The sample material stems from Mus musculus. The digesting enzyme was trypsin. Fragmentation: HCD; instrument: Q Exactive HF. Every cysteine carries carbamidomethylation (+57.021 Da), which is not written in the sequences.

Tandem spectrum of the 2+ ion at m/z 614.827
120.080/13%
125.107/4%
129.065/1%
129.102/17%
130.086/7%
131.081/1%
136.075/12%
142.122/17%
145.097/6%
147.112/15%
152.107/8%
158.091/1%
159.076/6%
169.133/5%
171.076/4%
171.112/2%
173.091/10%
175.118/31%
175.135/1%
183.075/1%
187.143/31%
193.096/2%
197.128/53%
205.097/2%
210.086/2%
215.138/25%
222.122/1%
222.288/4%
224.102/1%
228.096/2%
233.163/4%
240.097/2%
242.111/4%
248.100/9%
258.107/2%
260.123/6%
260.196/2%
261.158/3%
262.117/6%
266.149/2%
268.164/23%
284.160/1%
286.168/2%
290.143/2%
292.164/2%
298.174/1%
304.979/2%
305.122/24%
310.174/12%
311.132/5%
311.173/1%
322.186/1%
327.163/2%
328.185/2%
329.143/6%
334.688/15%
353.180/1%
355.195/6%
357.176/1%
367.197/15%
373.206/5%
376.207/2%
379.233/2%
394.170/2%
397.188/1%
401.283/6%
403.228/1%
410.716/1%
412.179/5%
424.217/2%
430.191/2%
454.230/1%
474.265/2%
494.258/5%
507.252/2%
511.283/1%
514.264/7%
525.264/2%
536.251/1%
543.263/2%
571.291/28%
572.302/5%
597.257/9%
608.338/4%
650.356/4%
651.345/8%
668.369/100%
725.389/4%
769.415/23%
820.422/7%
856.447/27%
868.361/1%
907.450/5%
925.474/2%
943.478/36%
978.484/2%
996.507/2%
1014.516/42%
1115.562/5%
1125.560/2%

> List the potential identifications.
LTASSTPPALDR
How sure: 0.99

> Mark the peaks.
{"int. AS-CO": 131.081, "int. TA-CO": 145.097, "y1-NH3": 158.091, "int. AS": 159.076, "int. TA": 173.091, "y1": 175.118, "a2": 187.143, "b2-H2O": 197.128, "b2": 215.138, "int. TAS-H2O": 242.111, "int. TAS": 260.123, "int. PPA": 266.149, "b3-H2O": 268.164, "y2": 290.143, "y6++": 334.688, "b4-H2O": 355.195, "int. TPPA": 367.197, "b4": 373.206, "y7-H2O++": 376.207, "int. PPAL": 379.233, "y3": 403.228, "y4": 474.265, "int. PPALD": 494.258, "y6-H2O": 650.356, "y6-NH3": 651.345, "y6": 668.369, "y7": 769.415, "y8": 856.447, "y9-H2O": 925.474, "y9": 943.478, "y10-H2O": 996.507, "y10": 1014.516, "y11": 1115.562}

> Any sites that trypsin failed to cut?
None present.

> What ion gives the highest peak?
The peak at m/z 668.369 is the ion y6, which here means the last 6 residues (PPALDR), charge 1+.

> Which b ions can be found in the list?
b2 and b4.